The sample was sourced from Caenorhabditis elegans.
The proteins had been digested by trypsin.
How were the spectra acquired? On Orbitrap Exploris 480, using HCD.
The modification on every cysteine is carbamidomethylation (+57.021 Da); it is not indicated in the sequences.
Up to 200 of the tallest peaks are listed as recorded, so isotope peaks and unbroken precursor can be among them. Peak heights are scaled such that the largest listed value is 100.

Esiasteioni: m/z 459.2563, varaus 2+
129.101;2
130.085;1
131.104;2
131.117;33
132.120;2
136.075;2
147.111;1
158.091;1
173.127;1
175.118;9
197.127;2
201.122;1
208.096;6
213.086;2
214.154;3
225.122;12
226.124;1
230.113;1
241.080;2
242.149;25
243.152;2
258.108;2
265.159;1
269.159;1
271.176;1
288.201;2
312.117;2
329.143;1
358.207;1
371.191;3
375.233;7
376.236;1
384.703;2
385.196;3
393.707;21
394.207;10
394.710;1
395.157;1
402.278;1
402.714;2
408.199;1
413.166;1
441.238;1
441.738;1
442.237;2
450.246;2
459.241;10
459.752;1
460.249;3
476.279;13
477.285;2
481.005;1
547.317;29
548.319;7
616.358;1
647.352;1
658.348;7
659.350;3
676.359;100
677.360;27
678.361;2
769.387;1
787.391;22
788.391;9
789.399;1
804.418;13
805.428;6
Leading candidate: LQEATSLR
ID confidence: 0.99
Mods: none | Molecular formula: C38H68N12O14 | Matched intensity: 80% | Cleavages seen: 7 of 7 | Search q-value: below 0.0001 | Protein's organism: Caenorhabditis elegans
Peaks accounted for:
  175.118 y1 +R
  288.201 y2 +L
  375.233 y3 +S
  476.279 y4 +T
  547.317 y5 +A
  676.359 y6 +E
  804.418 y7 +Q
  402.714 y7^2
  242.149 b2 +LQ
  371.191 b3 +E
  158.091 y1-17
  271.176 y2-17
  358.207 y3-17
  265.159 y5-18^2
  658.348 y6-18
  787.391 y7-17
  393.707 y7-18^2
  225.122 b2-17
  214.154 a2
  450.246 prec-18^2
  173.127 int SL-28
  201.122 int SL
  230.113 int QE-28
  258.108 int QE
  329.143 int QEA
  226.124 b2-17 M+1
  243.152 b2 M+1
  376.236 y3 M+1
  394.207 y7-18^2 M+1
  394.710 y7-18^2 M+2
  477.285 y4 M+1
  548.319 y5 M+1
  659.350 y6-18 M+1
  677.360 y6 M+1
  678.361 y6 M+2
  788.391 y7-17 M+1
  789.399 y7-17 M+2
  805.428 y7 M+1